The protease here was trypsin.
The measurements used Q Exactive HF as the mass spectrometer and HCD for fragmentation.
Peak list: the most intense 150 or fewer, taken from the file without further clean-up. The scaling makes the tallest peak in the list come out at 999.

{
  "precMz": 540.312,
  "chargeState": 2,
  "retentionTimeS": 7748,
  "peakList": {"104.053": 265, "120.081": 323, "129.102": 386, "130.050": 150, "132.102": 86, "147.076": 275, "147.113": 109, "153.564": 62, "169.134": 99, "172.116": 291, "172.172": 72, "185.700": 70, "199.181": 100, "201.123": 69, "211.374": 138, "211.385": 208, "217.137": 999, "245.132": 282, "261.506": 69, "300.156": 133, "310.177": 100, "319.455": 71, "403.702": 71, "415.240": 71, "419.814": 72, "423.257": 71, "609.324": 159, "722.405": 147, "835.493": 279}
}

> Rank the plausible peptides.
- MLLIGELYK (secure)

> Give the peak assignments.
[(217.137, "a2"), (129.102, "y1-H2O"), (245.132, "b2"), (835.493, "y7"), (104.053, "imm M"), (609.324, "y5"), (722.405, "y6"), (300.156, "internal IGE"), (147.113, "y1"), (310.177, "y2"), (423.257, "y3")]